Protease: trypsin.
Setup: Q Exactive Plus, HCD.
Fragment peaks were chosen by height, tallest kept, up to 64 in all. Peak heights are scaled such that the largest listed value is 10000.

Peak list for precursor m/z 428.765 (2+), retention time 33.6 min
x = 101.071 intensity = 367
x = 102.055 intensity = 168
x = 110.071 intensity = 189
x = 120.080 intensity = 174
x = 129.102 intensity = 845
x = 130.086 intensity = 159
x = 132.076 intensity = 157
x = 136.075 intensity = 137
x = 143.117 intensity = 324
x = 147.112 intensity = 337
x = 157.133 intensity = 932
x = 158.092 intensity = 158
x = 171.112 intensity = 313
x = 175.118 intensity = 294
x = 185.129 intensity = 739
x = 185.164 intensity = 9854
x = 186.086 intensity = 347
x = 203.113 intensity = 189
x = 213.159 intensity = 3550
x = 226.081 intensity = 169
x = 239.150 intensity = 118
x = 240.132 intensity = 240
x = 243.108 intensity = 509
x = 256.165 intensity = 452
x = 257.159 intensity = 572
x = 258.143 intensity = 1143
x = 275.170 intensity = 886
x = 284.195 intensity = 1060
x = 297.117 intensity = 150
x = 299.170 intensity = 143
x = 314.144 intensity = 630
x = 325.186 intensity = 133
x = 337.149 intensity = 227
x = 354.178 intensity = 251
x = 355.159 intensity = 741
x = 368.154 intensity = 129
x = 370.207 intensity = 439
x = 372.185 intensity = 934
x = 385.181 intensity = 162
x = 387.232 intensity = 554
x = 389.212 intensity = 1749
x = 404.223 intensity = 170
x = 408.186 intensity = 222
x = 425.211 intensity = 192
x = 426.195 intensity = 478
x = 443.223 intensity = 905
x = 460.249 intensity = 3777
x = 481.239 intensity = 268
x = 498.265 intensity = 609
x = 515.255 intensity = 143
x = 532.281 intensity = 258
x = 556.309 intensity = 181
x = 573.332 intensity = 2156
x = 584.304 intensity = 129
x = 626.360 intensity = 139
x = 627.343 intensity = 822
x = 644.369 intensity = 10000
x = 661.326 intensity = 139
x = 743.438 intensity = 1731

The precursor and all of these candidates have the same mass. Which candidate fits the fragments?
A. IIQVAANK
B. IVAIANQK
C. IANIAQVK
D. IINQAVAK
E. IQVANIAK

IVAIANQK, labeled B. Counting the matched b and y ions gives 2 for A, 9 for B, 4 for C, 2 for D and 2 for E.

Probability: 0.99
Assigned peaks:
644.369  y6+
185.164  a2+
460.249  y4+
213.159  b2+
573.332  y5+
389.212  y3+
743.438  y7+
258.143  y2-NH3+
284.195  b3+
372.185  y3-NH3+
157.133  internal AI-CO
443.223  y4-NH3+
275.170  y2+
129.102  y1-H2O+
627.343  y6-NH3+
185.129  internal AI
314.144  internal ANQ
257.159  y2-H2O+
243.108  internal NQ
256.165  internal AIA
370.207  internal AIAN
101.071  immonium Q
186.086  internal AN
147.112  y1+
143.117  internal VA-CO
171.112  internal VA
556.309  y5-NH3+
130.086  y1-NH3+
158.092  internal AN-CO
299.170  internal IAN